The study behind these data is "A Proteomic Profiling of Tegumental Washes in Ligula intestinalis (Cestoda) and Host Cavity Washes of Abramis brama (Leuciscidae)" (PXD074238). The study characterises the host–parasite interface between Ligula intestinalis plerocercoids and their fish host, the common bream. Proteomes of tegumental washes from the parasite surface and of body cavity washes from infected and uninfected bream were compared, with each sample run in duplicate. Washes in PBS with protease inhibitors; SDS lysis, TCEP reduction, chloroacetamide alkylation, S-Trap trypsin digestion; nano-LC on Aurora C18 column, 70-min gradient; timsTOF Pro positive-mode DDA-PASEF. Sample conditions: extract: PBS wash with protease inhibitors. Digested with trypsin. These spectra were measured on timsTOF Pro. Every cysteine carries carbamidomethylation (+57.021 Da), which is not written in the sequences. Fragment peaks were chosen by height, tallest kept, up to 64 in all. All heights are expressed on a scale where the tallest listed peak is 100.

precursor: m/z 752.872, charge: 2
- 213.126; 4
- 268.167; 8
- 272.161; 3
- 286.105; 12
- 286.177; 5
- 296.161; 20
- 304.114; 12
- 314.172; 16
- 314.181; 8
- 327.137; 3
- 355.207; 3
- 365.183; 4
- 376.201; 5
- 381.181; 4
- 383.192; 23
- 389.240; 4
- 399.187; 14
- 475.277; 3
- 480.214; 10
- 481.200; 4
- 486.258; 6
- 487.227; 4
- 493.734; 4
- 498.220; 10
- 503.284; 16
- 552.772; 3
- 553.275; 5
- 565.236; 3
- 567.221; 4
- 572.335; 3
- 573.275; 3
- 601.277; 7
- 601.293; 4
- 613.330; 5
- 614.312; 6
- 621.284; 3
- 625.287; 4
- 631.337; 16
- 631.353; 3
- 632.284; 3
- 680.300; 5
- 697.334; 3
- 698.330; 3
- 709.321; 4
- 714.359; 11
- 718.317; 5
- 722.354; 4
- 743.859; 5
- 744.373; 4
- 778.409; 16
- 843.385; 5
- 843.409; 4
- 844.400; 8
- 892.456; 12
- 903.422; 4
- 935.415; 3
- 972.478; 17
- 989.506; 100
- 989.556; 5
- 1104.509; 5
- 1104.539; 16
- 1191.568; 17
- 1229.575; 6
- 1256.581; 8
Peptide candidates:
1) [Acetyl]-GLTSDPNFQNLEK [0.99]
Formula: C65H101N17O24 | Matched intensity: 68% | Backbone bonds with an ion: 10 of 12 | Stretches of unproven order: G1-L2, E12-K13
Interpreted peaks: 213.126: b2, 286.105: int TSD-H2O, 286.177: a3, 296.161: b3-H2O, 304.114: int TSD, 314.172: b3, 383.192: b4-H2O, 389.240: y3, 486.258: y4-NH3, 498.220: b5-H2O, 503.284: y4, 552.772: y9++, 601.277: int PNFQN, 613.330: y5-H2O, 614.312: y5-NH3, 631.337: y5, 709.321: b7-H2O, 714.359: int PNFQNL, 743.859: parent-H2O++, 778.409: y6, 892.456: y7, 972.478: y8-NH3, 989.506: y8, 1104.539: y9, 1191.568: y10, 1229.575: b11